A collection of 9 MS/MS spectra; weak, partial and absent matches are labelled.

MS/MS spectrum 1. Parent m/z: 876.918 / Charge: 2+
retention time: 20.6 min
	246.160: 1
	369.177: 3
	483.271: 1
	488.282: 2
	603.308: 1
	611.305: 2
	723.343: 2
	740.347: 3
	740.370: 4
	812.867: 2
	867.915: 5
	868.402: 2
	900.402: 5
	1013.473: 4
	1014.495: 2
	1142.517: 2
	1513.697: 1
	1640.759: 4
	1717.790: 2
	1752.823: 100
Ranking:
1) KQ(-nh3)ELEEIC(cam)HDLEAR - likely, 75%
2) something else - long shot, 25%
Assigned peaks:
m/z 246.160: y2+
m/z 369.177: b3+
m/z 488.282: y4+
m/z 603.308: y5+
m/z 611.305: b5+
m/z 723.343: y6-NH3+
m/z 740.347: b6+
m/z 740.370: y6+
m/z 812.867: y13++
m/z 867.915: p-H2O++
m/z 868.402: p-NH3++
m/z 900.402: y7+
m/z 1142.517: y9+
m/z 1513.697: y12+
m/z 1752.823: p+

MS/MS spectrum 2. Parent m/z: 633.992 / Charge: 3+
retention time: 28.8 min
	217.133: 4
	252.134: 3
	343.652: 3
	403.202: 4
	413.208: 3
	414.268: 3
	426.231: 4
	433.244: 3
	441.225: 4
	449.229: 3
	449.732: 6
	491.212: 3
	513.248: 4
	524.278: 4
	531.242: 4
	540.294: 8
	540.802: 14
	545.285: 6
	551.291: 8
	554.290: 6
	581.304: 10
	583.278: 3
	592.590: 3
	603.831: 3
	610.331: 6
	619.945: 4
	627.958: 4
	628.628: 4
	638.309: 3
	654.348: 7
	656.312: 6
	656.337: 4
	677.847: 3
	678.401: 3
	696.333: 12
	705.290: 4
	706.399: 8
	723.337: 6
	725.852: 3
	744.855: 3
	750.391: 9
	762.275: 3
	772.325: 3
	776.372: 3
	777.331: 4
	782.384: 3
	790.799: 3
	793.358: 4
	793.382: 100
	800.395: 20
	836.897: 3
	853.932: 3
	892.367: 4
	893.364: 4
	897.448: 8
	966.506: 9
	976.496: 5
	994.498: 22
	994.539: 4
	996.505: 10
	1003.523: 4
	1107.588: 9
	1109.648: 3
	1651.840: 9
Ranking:
1) SKDAPPFGPPIPN(deam)GTTFR - very likely, 90%
Assigned peaks:
m/z 252.134: int. GPP
m/z 449.229: b9++
m/z 524.278: y4+
m/z 545.285: b11-H2O++
m/z 554.290: b11++
m/z 581.304: y5+
m/z 696.333: y6+
m/z 782.384: b8-H2O+
m/z 793.382: y7+
m/z 800.395: b8+
m/z 897.448: b9+
m/z 966.506: a10+
m/z 976.496: b10-H2O+
m/z 994.498: b10+
m/z 1003.523: y9+
m/z 1107.588: b11+

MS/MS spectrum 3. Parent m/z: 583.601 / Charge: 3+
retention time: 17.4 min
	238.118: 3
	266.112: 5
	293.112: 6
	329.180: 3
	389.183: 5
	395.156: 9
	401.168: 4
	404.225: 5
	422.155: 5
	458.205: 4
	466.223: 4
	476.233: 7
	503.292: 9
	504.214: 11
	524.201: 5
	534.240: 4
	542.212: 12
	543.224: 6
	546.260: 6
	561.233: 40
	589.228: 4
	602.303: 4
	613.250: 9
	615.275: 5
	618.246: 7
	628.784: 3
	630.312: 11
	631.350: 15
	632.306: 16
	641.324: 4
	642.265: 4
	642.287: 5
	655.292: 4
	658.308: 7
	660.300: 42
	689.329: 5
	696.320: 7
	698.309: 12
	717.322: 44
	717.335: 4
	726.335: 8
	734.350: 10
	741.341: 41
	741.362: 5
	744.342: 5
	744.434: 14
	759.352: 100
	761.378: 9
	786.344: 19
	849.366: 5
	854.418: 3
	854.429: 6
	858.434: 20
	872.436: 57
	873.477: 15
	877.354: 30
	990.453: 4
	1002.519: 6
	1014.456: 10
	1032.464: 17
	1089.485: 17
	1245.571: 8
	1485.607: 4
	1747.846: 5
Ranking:
1) KMEDGVGC(cam)LET(-h2o)AEEAK - likely, 75%
2) KMEDGVGC(cam)LE(-h2o)TAEEAK - long shot, 10%
3) something else - long shot, 15%
Assigned peaks (top candidate):
m/z 329.180: y3-H2O+
m/z 389.183: b3+
m/z 401.168: int. EDGV
m/z 476.233: y4+
m/z 504.214: b4+
m/z 543.224: b5-H2O+
m/z 561.233: b5+
m/z 630.312: y6+
m/z 632.306: a6+
m/z 642.287: b6-H2O+
m/z 660.300: b6+
m/z 689.329: a7+
m/z 717.322: b7+
m/z 741.341: y7-H2O+
m/z 759.352: y7+
m/z 854.429: y8-H2O+
m/z 872.436: y8+
m/z 877.354: b8+
m/z 1014.456: y9-H2O+
m/z 1032.464: y9+
m/z 1089.485: y10+
m/z 1245.571: y12+

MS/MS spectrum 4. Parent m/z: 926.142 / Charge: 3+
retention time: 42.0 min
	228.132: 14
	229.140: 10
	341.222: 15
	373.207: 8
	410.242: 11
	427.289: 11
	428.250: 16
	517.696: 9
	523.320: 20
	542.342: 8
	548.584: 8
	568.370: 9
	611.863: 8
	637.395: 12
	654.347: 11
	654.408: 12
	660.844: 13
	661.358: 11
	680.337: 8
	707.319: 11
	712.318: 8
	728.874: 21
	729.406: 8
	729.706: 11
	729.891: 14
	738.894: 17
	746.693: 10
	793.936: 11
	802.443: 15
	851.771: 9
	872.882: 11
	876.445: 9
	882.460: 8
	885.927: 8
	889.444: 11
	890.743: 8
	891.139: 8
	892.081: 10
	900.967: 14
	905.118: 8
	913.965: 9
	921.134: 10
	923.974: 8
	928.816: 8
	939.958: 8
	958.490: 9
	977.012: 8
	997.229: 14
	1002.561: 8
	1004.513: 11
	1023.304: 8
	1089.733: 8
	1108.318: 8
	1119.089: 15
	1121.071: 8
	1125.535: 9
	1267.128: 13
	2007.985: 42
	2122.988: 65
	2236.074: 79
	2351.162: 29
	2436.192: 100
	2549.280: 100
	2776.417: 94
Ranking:
1) (cam)-GIISILDEEC(cam)LRPGEATDLTFLEK - long shot, 30%
2) something else - likely, 70%
Assigned peaks:
m/z 228.132: b2+
m/z 341.222: b3+
m/z 410.242: b4-H2O+
m/z 427.289: int. IISI
m/z 428.250: b4+
m/z 523.320: b5-H2O+
m/z 654.408: b6+
m/z 660.844: y12++
m/z 728.874: b12++
m/z 729.891: y13-H2O++
m/z 738.894: y13++
m/z 939.958: y16++
m/z 1121.071: b20++
m/z 2007.985: y17+
m/z 2122.988: y18+
m/z 2236.074: y19+
m/z 2436.192: y21+
m/z 2549.280: y22+
m/z 2776.417: p+

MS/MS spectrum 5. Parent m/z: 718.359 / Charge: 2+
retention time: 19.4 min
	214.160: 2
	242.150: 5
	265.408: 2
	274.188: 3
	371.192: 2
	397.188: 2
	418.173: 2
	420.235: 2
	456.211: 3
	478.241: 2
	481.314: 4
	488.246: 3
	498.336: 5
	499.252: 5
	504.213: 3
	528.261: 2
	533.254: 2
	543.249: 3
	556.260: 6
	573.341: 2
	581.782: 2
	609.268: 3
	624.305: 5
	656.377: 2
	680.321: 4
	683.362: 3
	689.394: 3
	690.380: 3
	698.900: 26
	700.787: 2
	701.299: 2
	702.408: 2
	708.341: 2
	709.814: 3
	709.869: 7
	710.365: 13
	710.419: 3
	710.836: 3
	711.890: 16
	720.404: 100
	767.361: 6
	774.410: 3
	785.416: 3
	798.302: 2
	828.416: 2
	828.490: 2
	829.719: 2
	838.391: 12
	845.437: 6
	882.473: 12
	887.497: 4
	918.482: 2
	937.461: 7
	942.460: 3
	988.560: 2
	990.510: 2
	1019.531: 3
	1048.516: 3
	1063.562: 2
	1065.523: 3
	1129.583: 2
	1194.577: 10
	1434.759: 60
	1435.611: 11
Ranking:
1) (cam)-IAEQVASFQEEK - toss-up, 40%
2) something else - toss-up, 60%
Assigned peaks:
m/z 242.150: b2+
m/z 371.192: b3+
m/z 499.252: b4+
m/z 533.254: y4+
m/z 624.305: y11-H2O++
m/z 680.321: y5+
m/z 767.361: y6+
m/z 838.391: y7+
m/z 937.461: y8+
m/z 1048.516: y9-NH3+
m/z 1065.523: y9+
m/z 1194.577: y10+

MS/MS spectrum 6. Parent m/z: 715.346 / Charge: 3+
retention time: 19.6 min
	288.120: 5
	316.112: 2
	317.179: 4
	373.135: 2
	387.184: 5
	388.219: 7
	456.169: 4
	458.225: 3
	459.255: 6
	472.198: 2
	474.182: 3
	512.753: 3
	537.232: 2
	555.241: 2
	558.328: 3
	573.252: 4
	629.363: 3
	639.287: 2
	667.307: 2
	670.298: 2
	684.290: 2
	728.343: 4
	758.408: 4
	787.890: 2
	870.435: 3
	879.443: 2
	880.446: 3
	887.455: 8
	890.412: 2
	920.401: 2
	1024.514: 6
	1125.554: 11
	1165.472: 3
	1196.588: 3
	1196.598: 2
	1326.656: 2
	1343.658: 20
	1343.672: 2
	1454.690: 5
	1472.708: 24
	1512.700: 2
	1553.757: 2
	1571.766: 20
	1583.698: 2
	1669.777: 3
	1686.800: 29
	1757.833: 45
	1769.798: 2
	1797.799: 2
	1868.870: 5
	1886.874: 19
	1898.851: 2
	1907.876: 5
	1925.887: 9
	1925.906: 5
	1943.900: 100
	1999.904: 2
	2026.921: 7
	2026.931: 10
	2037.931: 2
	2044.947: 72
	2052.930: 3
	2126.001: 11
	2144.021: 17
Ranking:
1) VTGEADVEFATHED(-h2o)AVAAMAK - likely, 75%
2) VTGEADVEFATHE(-h2o)DAVAAMAK - long shot, 5%
3) something else - long shot, 20%
Assigned peaks (top candidate):
m/z 288.120: int. TGE
m/z 387.184: b4+
m/z 458.225: b5+
m/z 512.753: y10++
m/z 555.241: b6-H2O+
m/z 573.252: b6+
m/z 728.343: y14-NH3++
m/z 1024.514: y10+
m/z 1125.554: y11+
m/z 1196.588: y12+
m/z 1343.658: y13+
m/z 1454.690: y14-H2O+
m/z 1472.708: y14+
m/z 1553.757: y15-H2O+
m/z 1571.766: y15+
m/z 1669.777: y16-NH3+
m/z 1686.800: y16+
m/z 1757.833: y17+
m/z 1868.870: y18-H2O+
m/z 1886.874: y18+
m/z 1925.887: y19-H2O+
m/z 1943.900: y19+
m/z 2026.921: y20-H2O+
m/z 2044.947: y20+
m/z 2144.021: p+

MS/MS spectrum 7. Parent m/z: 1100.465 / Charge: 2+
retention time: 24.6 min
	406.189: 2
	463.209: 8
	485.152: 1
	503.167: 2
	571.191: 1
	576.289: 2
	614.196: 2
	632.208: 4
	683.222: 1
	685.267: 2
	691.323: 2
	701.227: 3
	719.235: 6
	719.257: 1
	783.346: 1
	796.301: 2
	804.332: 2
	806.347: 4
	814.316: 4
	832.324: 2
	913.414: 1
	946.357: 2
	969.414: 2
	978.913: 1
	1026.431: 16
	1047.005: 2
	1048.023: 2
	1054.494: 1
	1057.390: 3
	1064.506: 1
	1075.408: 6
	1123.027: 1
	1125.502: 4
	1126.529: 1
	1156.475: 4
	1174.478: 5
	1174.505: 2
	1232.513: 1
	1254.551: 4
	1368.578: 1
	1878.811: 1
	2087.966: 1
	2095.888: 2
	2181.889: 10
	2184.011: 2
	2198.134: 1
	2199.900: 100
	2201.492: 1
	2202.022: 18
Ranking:
1) EDEEESLNEVGYDDIGGC(cam)R(me) - very likely, 85%
2) something else - long shot, 15%
Assigned peaks:
m/z 406.189: y3+
m/z 463.209: y4+
m/z 485.152: b4-H2O+
m/z 503.167: b4+
m/z 576.289: y5+
m/z 614.196: b5-H2O+
m/z 632.208: b5+
m/z 691.323: y6+
m/z 701.227: b6-H2O+
m/z 719.235: b6+
m/z 804.332: a7+
m/z 806.347: y7+
m/z 814.316: b7-H2O+
m/z 832.324: b7+
m/z 946.357: b8+
m/z 969.414: y8+
m/z 1026.431: y9+
m/z 1057.390: b9-H2O+
m/z 1075.408: b9+
m/z 1125.502: y10+
m/z 1156.475: b10-H2O+
m/z 1174.478: b10+
m/z 1254.551: y11+
m/z 1368.578: y12+
m/z 2199.900: p+

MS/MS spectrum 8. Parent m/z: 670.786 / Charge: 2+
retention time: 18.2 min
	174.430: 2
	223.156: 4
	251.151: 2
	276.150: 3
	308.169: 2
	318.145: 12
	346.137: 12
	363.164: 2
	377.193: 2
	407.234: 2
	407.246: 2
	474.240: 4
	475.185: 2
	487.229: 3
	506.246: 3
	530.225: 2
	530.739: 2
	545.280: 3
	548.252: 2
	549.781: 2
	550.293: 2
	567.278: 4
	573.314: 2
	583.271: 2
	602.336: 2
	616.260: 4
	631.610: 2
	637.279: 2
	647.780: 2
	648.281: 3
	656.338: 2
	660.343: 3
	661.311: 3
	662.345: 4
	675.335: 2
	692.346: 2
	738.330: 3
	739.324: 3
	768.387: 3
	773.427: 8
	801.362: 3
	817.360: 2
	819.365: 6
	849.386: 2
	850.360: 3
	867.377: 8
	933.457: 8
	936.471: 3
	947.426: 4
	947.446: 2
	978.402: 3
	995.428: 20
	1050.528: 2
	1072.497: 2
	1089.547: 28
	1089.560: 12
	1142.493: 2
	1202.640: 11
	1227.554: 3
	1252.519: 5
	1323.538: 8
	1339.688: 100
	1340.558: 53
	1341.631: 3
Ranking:
1) DMVQETMEAMR - likely, 75%
2) something else - long shot, 25%
Assigned peaks:
m/z 318.145: a3+
m/z 346.137: b3+
m/z 377.193: y3+
m/z 506.246: y4+
m/z 637.279: y5+
m/z 738.330: y6+
m/z 850.360: y7-NH3+
m/z 867.377: y7+
m/z 978.402: y8-NH3+
m/z 995.428: y8+
m/z 1340.558: p+

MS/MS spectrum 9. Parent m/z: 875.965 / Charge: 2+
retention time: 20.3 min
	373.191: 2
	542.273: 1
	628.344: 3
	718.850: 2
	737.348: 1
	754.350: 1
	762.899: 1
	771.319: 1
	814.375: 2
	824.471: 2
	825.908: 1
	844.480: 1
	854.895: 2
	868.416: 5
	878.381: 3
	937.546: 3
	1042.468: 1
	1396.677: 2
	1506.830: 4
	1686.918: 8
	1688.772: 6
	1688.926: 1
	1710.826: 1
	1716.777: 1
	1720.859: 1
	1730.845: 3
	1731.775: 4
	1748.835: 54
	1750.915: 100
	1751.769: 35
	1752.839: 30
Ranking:
1) PM(ox)KPAASDLPVPAEGVR - very likely, 85%
2) something else - long shot, 15%
Assigned peaks:
m/z 373.191: b3+
m/z 628.344: y6+
m/z 814.375: b8+
m/z 824.471: y8+
m/z 937.546: y9+
m/z 1506.830: y15+
m/z 1750.915: p+

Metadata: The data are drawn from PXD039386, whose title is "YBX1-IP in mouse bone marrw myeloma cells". The sample derives from Mus musculus. Conditions of this sample: material: bone marrow myeloma cells; treatment: immunoprecipitation with anti-YBX1 antibody; extract: YBX1 immunoprecipitate, in-gel trypsin digest. Protease: trypsin. The instrument in this experiment was Q Exactive HF; ions were fragmented by CID.